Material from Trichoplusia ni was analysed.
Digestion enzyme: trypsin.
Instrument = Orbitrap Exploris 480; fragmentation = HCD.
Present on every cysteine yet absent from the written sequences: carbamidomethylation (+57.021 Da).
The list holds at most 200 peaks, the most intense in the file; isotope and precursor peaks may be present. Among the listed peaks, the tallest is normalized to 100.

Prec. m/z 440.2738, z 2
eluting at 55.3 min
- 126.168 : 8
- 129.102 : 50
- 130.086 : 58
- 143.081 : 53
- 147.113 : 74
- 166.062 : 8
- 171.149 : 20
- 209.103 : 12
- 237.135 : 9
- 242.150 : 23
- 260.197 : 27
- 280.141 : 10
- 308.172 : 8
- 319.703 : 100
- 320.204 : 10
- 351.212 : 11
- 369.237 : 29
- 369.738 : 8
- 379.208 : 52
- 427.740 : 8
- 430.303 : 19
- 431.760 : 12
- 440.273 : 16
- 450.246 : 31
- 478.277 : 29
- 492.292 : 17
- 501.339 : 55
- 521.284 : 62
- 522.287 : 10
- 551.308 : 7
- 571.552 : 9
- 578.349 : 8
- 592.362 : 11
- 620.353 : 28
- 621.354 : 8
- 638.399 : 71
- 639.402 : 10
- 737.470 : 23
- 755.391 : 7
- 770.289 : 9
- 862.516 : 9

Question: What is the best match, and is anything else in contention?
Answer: [+43.0058]-VVHAAVLK - 90%

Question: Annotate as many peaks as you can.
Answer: 319.703: y6²⁺, 147.113: y1, 638.399: y6, 521.284: b5, 130.086: y1-NH3, 501.339: y5, 143.081: b1, 379.208: b3, 129.102: y1-H2O, 450.246: b4, 369.237: y7²⁺, 620.353: b6, 260.197: y2, 737.470: y7, 242.150: b2, 430.303: y4, 440.273: precursor²⁺, 431.760: precursor-NH3²⁺, 209.103: internal-HA, 351.212: a3, 280.141: internal-HAA, 320.204: y6²⁺ M+1, 522.287: b5 M+1, 639.402: y6 M+1, 237.135: internal-VH, 621.354: b6 M+1, 369.738: y7²⁺ M+1, 308.172: internal-VHA

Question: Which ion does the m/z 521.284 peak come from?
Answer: It is b5 at m/z 521.284: the first 5 residues (VVHAA), charge 1+.

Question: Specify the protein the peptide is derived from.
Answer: Zinc finger protein Xfin-like (LOC113492953, A0A7E5VE32), residues 321 to 328.

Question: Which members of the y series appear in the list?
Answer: y1, y2, y4, y5, y6 and y7.